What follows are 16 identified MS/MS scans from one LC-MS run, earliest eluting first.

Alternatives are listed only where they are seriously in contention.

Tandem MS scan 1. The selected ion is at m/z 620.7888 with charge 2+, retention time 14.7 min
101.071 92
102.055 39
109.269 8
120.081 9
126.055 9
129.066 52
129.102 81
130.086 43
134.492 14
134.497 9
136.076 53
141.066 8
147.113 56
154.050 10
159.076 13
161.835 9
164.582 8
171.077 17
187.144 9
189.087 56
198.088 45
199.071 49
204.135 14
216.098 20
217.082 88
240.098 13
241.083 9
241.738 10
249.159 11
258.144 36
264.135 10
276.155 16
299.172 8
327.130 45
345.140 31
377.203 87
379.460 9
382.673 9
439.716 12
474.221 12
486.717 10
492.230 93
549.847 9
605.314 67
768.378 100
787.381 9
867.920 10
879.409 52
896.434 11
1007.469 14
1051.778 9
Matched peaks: 147.113 y1 +K, 276.155 y2 +E, 377.203 y3 +T, 492.230 y4 +D, 605.314 y5 +I, 768.378 y6 +Y, 896.434 y7 +Q, 129.066 b2 +GA, 216.098 b3 +S, 345.140 b4 +E, 129.102 y1-H2O, 130.086 y1-NH3, 258.144 y2-H2O, 474.221 y4-H2O, 879.409 y7-NH3, 439.716 y7-H2O 2+, 1007.469 y8-H2O, 198.088 b3-H2O, 327.130 b4-H2O, 101.071 a2, 141.066 internal-AS-H2O, 159.076 internal-AS, 189.087 internal-SE-CO, 199.071 internal-SE-H2O, 217.082 internal-SE, 102.055 Imm-E, 136.076 Imm-Y
Candidate: GASEQYIDTEK (confident, 99%)

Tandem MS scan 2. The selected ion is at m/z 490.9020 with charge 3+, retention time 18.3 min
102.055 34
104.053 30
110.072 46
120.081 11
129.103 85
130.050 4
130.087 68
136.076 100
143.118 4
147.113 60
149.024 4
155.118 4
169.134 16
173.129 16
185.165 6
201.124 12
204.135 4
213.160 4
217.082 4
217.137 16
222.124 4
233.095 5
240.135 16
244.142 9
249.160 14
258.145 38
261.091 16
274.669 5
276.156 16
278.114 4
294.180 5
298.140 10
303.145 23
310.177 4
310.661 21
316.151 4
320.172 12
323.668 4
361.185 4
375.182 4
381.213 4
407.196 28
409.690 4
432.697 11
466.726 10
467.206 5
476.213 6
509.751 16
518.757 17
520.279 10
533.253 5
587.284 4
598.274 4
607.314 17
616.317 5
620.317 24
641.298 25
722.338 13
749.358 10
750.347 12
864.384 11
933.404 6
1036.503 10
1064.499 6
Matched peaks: 147.113 y1 +K, 276.156 y2 +E, 407.196 y3 +M, 520.279 y4 +L, 607.314 y5 +S, 722.338 y6 +D, 320.172 b2 +YR, 620.317 b5 +KGD, 310.661 b5 2+, 749.358 b6 +E, 375.182 b6 2+, 864.384 b7 +D, 432.697 b7 2+, 476.213 b8 2+ +S, 1064.499 b9 +L, 598.274 b10 2+ +M, 129.103 y1-H2O, 130.087 y1-NH3, 258.145 y2-H2O, 303.145 b2-NH3, 244.142 b4-H2O 2+, 933.404 b8-H2O, 467.206 b8-H2O 2+, 1036.503 a9, 173.129 internal-SL-CO, 201.124 internal-SL, 233.095 internal-ME-CO, 261.091 internal-ME, 298.140 internal-DSL-H2O, 316.151 internal-DSL, 102.055 Imm-E, 104.053 Imm-M, 136.076 Imm-Y
Candidate: YRKGDEDSLMEK (confident, 99%)

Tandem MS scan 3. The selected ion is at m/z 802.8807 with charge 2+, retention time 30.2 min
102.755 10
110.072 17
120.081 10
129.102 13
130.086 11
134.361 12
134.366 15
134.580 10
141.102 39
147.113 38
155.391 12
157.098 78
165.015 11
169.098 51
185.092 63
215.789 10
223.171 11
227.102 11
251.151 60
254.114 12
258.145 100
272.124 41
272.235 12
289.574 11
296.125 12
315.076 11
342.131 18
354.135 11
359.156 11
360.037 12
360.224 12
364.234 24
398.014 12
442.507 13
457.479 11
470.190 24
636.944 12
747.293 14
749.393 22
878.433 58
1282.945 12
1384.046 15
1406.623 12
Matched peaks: 258.145 y3 +PAA, 251.151 b2 +LH, 364.234 b3 +L, 749.393 b7, 878.433 b8 +E, 342.131 internal-PED, 470.190 internal-PEDQ, 110.072 Imm-H
Candidate: LHLAENAEPEDQPAA (fairly confident, 90%)

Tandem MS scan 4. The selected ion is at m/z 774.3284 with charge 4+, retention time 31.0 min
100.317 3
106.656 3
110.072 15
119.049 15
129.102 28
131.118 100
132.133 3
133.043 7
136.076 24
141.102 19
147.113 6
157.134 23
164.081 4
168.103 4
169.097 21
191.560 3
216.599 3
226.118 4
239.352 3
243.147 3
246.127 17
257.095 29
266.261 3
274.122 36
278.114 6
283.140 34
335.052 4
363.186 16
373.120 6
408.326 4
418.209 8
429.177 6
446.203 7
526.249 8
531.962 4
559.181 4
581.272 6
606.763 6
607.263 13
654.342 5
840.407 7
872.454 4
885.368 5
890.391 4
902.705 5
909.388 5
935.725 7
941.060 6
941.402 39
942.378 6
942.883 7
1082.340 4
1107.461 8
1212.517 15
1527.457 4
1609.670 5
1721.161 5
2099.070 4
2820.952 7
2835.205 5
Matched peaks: 147.113 y1 +K, 363.186 y3 +SE, 526.249 y4 +Y, 654.342 y5 +K, 840.407 y7 +AD, 1212.517 y10 +PC(cam)D, 606.763 y10 2+, 942.378 y16 2+, 941.060 y24 3+, 274.122 b2 +LC(cam), 129.102 y1-H2O, 246.127 a2, 283.140 internal-PAN, 373.120 internal-PC(cam)D, 446.203 internal-PANY, 559.181 internal-PC(cam)DAD, 110.072 Imm-H, 133.043 Imm-C(cam), 136.076 Imm-Y, 942.883 y16 2+ M+1
Candidate: LC(cam)PANYYSNKGETSC(cam)HPC(cam)DADKYSEK (fairly confident, 90%)

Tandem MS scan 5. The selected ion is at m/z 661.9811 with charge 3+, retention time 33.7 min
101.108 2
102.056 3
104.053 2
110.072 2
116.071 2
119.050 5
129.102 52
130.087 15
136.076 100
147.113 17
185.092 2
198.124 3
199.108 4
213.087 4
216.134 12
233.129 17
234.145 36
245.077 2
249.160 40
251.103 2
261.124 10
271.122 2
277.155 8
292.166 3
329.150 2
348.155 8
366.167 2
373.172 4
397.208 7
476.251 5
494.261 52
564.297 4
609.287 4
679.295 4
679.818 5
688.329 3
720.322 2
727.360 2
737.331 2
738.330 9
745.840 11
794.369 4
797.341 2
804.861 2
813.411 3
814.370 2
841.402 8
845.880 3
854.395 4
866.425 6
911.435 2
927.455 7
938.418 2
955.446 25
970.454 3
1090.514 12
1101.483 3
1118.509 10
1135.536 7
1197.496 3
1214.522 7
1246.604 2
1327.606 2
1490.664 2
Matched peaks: 147.113 y1 +K, 234.145 y2 +S, 397.208 y3 +Y, 199.108 y3 2+, 494.261 y4 +P, 609.287 y5 +D, 738.330 y6 +E, 866.425 y7 +K, 854.395 y13 2+, 277.155 b2 +YI, 564.297 b4 +MR, 727.360 b5 +Y, 841.402 b6 +N, 955.446 b7 +N, 1118.509 b8 +Y, 1246.604 b9 +K, 688.329 b10 2+ +E, 1490.664 b11 +D, 745.840 b11 2+, 794.369 b12 2+ +P, 129.102 y1-H2O, 130.087 y1-NH3, 216.134 y2-H2O, 476.251 y4-H2O, 720.322 y6-H2O, 845.880 y13-NH3 2+, 938.418 b7-NH3, 1101.483 b8-NH3, 679.818 b10-NH3 2+, 737.331 b11-NH3 2+, 249.160 a2, 813.411 a6, 927.455 a7, 1090.514 a8, 185.092 internal-DP-CO, 213.087 internal-DP, 233.129 internal-PY-CO, 245.077 internal-ED, 251.103 internal-YS, 261.124 internal-PY, 292.166 internal-YK, 348.155 internal-PYS, 373.172 internal-KED, 101.108 Imm-K, 102.056 Imm-E, 104.053 Imm-M, 136.076 Imm-Y
Candidate: YIMRYNNYKEDPYSK (confident, 99%)

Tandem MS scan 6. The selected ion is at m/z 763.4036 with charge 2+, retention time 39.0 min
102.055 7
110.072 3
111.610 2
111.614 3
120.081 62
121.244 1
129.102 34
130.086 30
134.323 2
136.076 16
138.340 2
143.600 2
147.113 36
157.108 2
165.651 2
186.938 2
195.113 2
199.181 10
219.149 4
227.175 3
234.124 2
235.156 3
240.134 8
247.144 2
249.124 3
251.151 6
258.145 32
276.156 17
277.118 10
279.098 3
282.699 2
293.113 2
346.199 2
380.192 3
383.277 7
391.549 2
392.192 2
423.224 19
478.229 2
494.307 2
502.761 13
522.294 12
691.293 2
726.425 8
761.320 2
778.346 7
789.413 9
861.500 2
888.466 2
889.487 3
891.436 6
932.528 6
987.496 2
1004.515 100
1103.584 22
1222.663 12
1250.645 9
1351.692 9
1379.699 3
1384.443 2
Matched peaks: 147.113 y1 +K, 276.156 y2 +E, 423.224 y3 +F, 522.294 y4 +V, 227.175 b2 +IL, 383.277 b3 +R, 726.425 b6 +QTN, 889.487 b7 +Y, 1004.515 b8 +D, 502.761 b8 2+, 1103.584 b9 +V, 1250.645 b10 +F, 1379.699 b11 +E, 129.102 y1-H2O, 130.086 y1-NH3, 258.145 y2-H2O, 494.307 b4-NH3, 987.496 b8-NH3, 199.181 a2, 1222.663 a10, 1351.692 a11, 219.149 internal-VF-CO, 247.144 internal-VF, 249.124 internal-FE-CO, 277.118 internal-FE, 279.098 internal-YD, 102.055 Imm-E, 120.081 Imm-F, 136.076 Imm-Y
Candidate: ILRQTNYDVFEK (confident, 99%)

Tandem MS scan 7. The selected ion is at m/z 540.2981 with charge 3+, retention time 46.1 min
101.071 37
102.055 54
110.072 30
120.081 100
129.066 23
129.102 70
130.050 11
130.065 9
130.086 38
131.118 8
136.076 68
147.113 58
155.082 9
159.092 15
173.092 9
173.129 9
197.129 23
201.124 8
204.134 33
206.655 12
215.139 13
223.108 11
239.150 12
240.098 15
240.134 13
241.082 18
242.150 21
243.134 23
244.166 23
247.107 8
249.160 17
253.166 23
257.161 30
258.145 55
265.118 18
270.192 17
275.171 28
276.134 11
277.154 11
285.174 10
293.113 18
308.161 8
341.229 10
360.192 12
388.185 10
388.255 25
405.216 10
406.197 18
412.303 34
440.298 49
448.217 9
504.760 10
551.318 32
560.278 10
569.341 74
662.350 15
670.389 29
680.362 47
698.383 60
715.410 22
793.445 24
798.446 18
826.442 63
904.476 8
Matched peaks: 147.113 y1 +K, 275.171 y2 +Q, 388.255 y3 +L, 551.318 y4 +Y, 680.362 y5 +E, 793.445 y6 +I, 270.192 b2 +IR, 341.229 b3 +A, 440.298 b4 +V, 569.341 b5 +E, 285.174 b5 2+, 698.383 b6 +E, 826.442 b7 +Q, 129.102 y1-H2O, 130.086 y1-NH3, 257.161 y2-H2O, 258.145 y2-NH3, 662.350 y5-H2O, 904.476 y7-NH3, 253.166 b2-NH3, 405.216 b7-NH3 2+, 412.303 a4, 670.389 a6, 798.446 a7, 215.139 internal-IE-CO, 242.150 internal-QI, 243.134 internal-IE, 249.160 internal-YL-CO, 265.118 internal-EY-CO, 277.154 internal-YL, 293.113 internal-EY, 388.185 internal-IEY-H2O, 406.197 internal-IEY, 101.071 Imm-Q, 102.055 Imm-E, 136.076 Imm-Y
Candidate: IRAVEEQIEYLQK (confident, 99%)

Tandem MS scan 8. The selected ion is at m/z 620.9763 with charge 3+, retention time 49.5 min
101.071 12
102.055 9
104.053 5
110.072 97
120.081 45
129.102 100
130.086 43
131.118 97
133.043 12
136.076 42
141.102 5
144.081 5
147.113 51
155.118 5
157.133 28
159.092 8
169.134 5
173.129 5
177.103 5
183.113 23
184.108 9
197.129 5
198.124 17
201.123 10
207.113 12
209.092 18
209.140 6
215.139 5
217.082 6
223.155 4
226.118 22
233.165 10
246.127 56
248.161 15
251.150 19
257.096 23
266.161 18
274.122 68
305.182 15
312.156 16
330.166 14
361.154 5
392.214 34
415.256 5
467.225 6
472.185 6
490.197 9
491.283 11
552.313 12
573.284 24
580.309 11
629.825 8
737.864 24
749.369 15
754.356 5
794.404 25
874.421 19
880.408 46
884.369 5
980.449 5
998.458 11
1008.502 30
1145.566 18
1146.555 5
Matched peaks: 147.113 y1 +K, 248.161 y2 +T, 305.182 y3 +G, 392.214 y4 +S, 491.283 y5 +V, 749.369 y7 +EE, 880.408 y8 +M, 1008.502 y9 +K, 1145.566 y10 +H, 573.284 y10 2+, 629.825 y11 2+ +I, 737.864 y13 2+ +SE, 794.404 y14 2+ +L, 874.421 y15 2+ +C(cam), 274.122 b2 +LC(cam), 129.102 y1-H2O, 130.086 y1-NH3, 246.127 a2, 173.129 internal-LS-CO, 183.113 internal-LS-H2O, 201.123 internal-LS, 217.082 internal-SE, 223.155 internal-IH-CO, 251.150 internal-IH, 266.161 internal-HK, 312.156 internal-LSE-H2O, 330.166 internal-LSE, 361.154 internal-C(cam)LS, 467.225 internal-SEIH, 490.197 internal-C(cam)LSE, 102.055 Imm-E, 104.053 Imm-M, 110.072 Imm-H, 133.043 Imm-C(cam)
Candidate: LC(cam)LSEIHKMEEVSGTK (confident, 99%)

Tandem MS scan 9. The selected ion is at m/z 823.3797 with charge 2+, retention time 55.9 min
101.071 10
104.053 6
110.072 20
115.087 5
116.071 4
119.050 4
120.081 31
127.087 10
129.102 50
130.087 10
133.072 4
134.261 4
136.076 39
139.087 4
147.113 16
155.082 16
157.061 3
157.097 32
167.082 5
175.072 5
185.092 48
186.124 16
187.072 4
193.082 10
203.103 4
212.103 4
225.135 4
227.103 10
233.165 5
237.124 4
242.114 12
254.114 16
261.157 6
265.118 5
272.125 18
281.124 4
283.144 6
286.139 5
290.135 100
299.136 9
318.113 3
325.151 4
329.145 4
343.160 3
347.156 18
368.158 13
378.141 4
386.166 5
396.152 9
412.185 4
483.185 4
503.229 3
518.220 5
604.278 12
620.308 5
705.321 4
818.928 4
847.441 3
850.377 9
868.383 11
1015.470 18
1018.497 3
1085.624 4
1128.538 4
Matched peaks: 193.082 y2 +SS, 290.135 y3 +P, 347.156 y4 +G, 518.220 y6 +NG, 186.124 b2 +GK, 503.229 b5 +GEM, 604.278 b6 +T, 705.321 b7 +T, 868.383 b8 +Y, 1128.538 b10 +FL, 175.072 y2-H2O, 272.125 y3-H2O, 329.145 y4-H2O, 386.166 y5-H2O, 225.135 b3-H2O, 850.377 b8-H2O, 127.087 internal-GP-CO, 155.082 internal-GP, 157.097 internal-PS-CO, 167.082 internal-PS-H2O, 185.092 internal-PS, 187.072 internal-GE, 203.103 internal-TT, 212.103 internal-GGP, 233.165 internal-FL-CO, 237.124 internal-TY-CO, 242.114 internal-GPS, 261.157 internal-FL, 265.118 internal-TY, 299.136 internal-GGPS, 318.113 internal-GEM, 412.185 internal-TYF, 104.053 Imm-M, 120.081 Imm-F, 136.076 Imm-Y
Candidate: GKGEMTTYFLNGGPSS (confident, 99%)

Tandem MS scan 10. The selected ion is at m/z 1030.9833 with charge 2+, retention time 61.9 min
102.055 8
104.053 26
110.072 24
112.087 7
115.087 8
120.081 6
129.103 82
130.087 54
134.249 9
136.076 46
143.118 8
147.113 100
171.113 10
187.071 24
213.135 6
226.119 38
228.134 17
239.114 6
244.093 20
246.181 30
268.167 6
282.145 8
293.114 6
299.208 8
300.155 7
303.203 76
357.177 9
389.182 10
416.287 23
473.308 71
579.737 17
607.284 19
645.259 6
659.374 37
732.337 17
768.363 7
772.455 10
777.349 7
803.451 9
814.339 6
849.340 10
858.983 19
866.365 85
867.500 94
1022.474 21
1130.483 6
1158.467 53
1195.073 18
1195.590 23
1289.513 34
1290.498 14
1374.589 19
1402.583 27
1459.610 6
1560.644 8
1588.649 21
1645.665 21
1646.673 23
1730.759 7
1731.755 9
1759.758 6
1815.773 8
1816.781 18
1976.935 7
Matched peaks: 147.113 y1 +K, 246.181 y2 +V, 303.203 y3 +G, 416.287 y4 +L, 473.308 y5 +G, 659.374 y7 +GE, 772.455 y8 +L, 1195.590 y11 +YEM, 607.284 b5, 866.365 b8 +SGD, 1158.467 b10 +YE, 579.737 b10 2+, 1289.513 b11 +M, 645.259 b11 2+, 1402.583 b12 +L, 1459.610 b13 +G, 1588.649 b14 +E, 1645.665 b15 +G, 1815.773 b17 +LG, 129.103 y1-H2O, 130.087 y1-NH3, 849.340 b8-NH3, 814.339 b15-H2O 2+, 1022.474 precursor-NH3 2+, 143.118 internal-LG-CO, 171.113 internal-LG, 187.071 internal-GE, 228.134 internal-GLG, 244.093 internal-GEG, 282.145 internal-LGE-H2O, 293.114 internal-YE, 300.155 internal-LGE, 357.177 internal-LGEG, 102.055 Imm-E, 104.053 Imm-M, 112.087 Imm-R-NH3, 136.076 Imm-Y, 1646.673 b15 M+1
Candidate: RTGYESGDYEMLGEGLGVK (confident, 99%)

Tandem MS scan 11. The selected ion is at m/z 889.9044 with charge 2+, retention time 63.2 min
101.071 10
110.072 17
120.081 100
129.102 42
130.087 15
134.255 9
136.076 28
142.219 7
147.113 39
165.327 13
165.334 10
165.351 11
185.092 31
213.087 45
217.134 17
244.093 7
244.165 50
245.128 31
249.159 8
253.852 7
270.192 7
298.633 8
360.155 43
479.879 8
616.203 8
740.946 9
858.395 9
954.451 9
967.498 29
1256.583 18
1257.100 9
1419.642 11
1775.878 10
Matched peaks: 147.113 y1 +K, 244.165 y2 +P, 967.498 y8, 1256.583 y11 +SSD, 1419.642 y12 +Y, 213.087 b2 +DP, 360.155 b3 +F, 129.102 y1-H2O, 130.087 y1-NH3, 185.092 a2, 217.134 internal-PF-CO, 245.128 internal-PF, 120.081 Imm-F, 136.076 Imm-Y
Candidate: DPFYSSDFRFEGSPK (fairly confident, 90%)

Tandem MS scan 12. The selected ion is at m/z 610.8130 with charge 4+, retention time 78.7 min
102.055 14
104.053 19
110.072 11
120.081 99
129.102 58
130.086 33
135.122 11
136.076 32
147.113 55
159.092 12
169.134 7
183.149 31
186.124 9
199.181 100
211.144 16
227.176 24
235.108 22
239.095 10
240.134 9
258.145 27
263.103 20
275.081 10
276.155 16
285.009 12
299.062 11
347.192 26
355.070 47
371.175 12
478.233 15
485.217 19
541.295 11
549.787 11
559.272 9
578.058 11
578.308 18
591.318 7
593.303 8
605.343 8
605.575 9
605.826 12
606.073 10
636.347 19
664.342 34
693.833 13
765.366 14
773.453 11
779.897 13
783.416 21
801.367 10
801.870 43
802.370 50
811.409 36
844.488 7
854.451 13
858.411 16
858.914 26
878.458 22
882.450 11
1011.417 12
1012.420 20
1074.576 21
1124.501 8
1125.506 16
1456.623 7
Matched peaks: 147.113 y1 +K, 605.343 y5, 765.366 y6 +C(cam), 878.458 y7 +L, 1074.576 y9 +PV, 779.897 y13 2+, 593.303 b5, 664.342 b6 +A, 811.409 b7 +F, 882.450 b8 +A, 129.102 y1-H2O, 130.086 y1-NH3, 636.347 a6, 783.416 a7, 854.451 a8, 240.134 internal-VSA-H2O, 258.145 internal-VSA, 371.175 internal-PIC(cam), 485.217 internal-PIC(cam)N, 120.081 Imm-F, 136.076 Imm-Y, 159.092 Imm-W
Candidate: YRSVSAFAPIC(cam)NPVLC(cam)SWGKK (fairly confident, 90%)

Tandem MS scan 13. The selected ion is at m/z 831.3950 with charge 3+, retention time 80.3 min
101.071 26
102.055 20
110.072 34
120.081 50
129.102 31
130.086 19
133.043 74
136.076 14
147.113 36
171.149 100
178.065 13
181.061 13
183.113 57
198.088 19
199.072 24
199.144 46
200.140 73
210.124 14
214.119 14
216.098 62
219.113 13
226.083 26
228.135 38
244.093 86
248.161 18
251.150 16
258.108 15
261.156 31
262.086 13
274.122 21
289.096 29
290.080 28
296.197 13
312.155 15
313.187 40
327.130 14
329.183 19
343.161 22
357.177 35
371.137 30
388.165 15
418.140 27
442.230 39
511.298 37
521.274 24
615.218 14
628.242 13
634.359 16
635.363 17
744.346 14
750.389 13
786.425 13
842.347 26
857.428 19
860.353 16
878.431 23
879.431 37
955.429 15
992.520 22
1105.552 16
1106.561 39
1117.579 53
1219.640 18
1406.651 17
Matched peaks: 147.113 y1 +K, 261.156 y2 +N, 511.298 y4 +HL, 786.425 y6 +FQ, 1117.579 y9 +PSF, 1406.651 y11 +C(cam)E, 228.135 b2 +QV, 388.165 b3 +C(cam), 860.353 b7, 129.102 y1-H2O, 130.086 y1-NH3, 210.124 b2-H2O, 371.137 b3-NH3, 628.242 b5-NH3, 842.347 b7-H2O, 955.429 b8-H2O, 101.071 a1, 200.140 a2, 329.183 internal-SQL, 418.140 internal-C(cam)QE, 744.346 internal-PSFFQH, 102.055 Imm-E, 110.072 Imm-H, 120.081 Imm-F, 133.043 Imm-C(cam)
Candidate: QVC(cam)QESQLIC(cam)EPSFFQHLNK (fairly confident, 90%)
Apparently also in the isolation window: VVNEINIEDLC(cam)LTK [z=2] - 199.144 b2, 248.161 y2, 313.187 b3, 442.230 b4, 521.274 y4, 634.359 y5, 878.431 y7, 1105.552 y9

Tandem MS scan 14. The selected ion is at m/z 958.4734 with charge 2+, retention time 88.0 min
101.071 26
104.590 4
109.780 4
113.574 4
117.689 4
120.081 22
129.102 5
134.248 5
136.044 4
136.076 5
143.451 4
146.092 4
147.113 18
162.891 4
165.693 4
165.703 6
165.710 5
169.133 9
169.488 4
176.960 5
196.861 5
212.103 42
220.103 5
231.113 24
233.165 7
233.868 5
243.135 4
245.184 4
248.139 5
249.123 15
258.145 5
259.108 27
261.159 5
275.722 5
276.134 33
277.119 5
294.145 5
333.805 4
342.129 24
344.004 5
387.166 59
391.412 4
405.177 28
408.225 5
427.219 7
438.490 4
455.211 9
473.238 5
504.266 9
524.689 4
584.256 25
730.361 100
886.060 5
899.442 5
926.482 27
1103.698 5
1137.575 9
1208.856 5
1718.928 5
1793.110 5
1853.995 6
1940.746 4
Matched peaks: 147.113 y1 +K, 504.266 y4 +DLE, 730.361 y6 +PE, 926.482 y8 +PV, 1137.575 y10 +PN, 277.119 b2 +EF, 405.177 b3 +Q, 129.102 y1-H2O, 258.145 y2-H2O, 259.108 b2-H2O, 387.166 b3-H2O, 249.123 a2, 212.103 internal-NP, 233.165 internal-FL-CO, 243.135 internal-LE, 248.139 internal-FQ-CO, 261.159 internal-FL, 276.134 internal-FQ, 342.129 internal-PED, 408.225 internal-PNPV, 455.211 internal-PEDL, 584.256 internal-PEDLE, 101.071 Imm-Q, 120.081 Imm-F
Candidate: EFQFLNPNPVPEDLEK (fairly confident, 90%)

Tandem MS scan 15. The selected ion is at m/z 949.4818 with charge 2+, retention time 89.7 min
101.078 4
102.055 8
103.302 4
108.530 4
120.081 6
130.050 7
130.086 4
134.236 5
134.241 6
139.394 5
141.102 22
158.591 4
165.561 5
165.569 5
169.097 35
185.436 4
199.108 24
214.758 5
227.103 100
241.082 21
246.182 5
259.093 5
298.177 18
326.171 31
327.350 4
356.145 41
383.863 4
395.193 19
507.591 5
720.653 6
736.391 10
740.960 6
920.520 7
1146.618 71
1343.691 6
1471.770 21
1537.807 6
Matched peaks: 246.182 y2 +VK, 920.520 y7, 1146.618 y9 +PE, 1471.770 y12 +PEV, 736.391 y12 2+, 130.050 b1 +(ac)-S, 259.093 b2 +E, 356.145 b3 +P, 130.086 y1-NH3, 241.082 b2-H2O, 102.055 a1, 326.171 internal-PEV, 395.193 internal-EPAP, 120.081 Imm-F
Candidate: (ac)-SEPAPEVPEELFREVK (fairly confident, 90%)

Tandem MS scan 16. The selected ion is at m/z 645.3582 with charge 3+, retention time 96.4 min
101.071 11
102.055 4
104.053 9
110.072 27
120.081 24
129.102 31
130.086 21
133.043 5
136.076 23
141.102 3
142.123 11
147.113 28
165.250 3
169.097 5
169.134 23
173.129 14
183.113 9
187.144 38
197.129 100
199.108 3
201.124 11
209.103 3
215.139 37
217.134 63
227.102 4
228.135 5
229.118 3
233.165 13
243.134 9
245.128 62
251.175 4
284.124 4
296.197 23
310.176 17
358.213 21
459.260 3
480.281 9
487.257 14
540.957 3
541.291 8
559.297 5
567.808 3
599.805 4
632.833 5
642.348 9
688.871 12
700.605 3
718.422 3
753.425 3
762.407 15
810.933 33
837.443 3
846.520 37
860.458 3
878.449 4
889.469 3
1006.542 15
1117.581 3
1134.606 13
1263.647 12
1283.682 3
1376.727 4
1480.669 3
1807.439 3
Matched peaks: 147.113 y1 +K, 310.176 y2 +Y, 480.281 y4 +GL, 846.520 y7 +PIR, 1006.542 y8 +C(cam), 1134.606 y9 +Q, 567.808 y9 2+, 1263.647 y10 +E, 1376.727 y11 +L, 688.871 y11 2+, 762.407 y12 2+ +F, 810.933 y13 2+ +P, 540.957 y13 3+, 860.458 y14 2+ +V, 215.139 b2 +IT, 129.102 y1-H2O, 130.086 y1-NH3, 1117.581 y9-NH3, 559.297 y9-NH3 2+, 197.129 b2-H2O, 296.197 b3-H2O, 187.144 a2, 173.129 internal-TV-CO, 183.113 internal-TV-H2O, 201.124 internal-TV, 217.134 internal-PF-CO, 243.134 internal-LE, 245.128 internal-PF, 358.213 internal-PFL, 487.257 internal-PFLE, 101.071 Imm-Q, 102.055 Imm-E, 120.081 Imm-F, 133.043 Imm-C(cam), 136.076 Imm-Y
Candidate: ITVPFLEQC(cam)PIRGLYK (confident, 99%)

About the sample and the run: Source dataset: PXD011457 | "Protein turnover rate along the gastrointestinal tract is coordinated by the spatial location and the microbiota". The sample under study is from Mus musculus. Sample details: fraction: SAX fraction pH 3. Digest: trypsin. MS2 fragmentation method: HCD.